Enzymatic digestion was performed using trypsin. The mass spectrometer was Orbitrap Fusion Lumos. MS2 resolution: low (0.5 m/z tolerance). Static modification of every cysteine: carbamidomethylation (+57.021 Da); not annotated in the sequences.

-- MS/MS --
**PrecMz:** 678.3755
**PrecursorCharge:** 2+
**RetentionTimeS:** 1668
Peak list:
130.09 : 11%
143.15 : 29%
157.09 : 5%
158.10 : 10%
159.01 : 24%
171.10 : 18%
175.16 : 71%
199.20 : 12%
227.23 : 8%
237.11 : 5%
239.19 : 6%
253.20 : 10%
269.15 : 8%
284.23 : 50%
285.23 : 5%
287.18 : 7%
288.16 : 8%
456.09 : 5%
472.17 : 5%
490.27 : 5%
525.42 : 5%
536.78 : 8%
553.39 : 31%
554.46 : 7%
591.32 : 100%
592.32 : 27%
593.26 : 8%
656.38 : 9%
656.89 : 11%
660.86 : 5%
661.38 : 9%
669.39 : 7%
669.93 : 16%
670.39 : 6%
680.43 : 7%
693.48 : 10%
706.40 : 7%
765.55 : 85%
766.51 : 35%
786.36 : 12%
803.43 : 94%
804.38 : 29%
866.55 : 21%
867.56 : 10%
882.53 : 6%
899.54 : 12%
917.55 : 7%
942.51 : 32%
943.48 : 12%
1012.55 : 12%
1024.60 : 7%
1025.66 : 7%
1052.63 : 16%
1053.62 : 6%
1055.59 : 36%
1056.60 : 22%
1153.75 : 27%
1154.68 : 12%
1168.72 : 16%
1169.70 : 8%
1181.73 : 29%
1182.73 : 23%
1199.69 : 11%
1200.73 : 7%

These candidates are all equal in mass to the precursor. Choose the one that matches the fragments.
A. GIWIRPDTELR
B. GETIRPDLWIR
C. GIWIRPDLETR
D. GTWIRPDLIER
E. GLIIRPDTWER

Chosen: E (GLIIRPDTWER).

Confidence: very strong
Identified fragments:
591.32 → y4
803.43 → y6
765.55 → b7
175.16 → y1
284.23 → b3
1055.59 → y8-NH3
766.51 → b7 iso1
942.51 → y7-NH3
553.39 → b5
804.38 → y6 iso1
1181.73 → b10
143.15 → a2
592.32 → y4 iso1
159.01 → imm(W)
1182.73 → b10 iso1
1056.60 → y8-NH3 iso1
866.55 → b8
171.10 → b2
1168.72 → y9-NH3
1052.63 → b9
786.36 → y6-NH3
943.48 → y7-NH3 iso1
158.10 → y1-NH3
867.56 → b8 iso1
1169.70 → y9-NH3 iso1
536.78 → y8(2+)
1024.60 → a9
287.18 → y2-NH3
669.39 → p-H2O(2+)
554.46 → b5 iso1
706.40 → y5
1053.62 → b9 iso1
490.27 → y3
525.42 → a5
157.09 → y1-H2O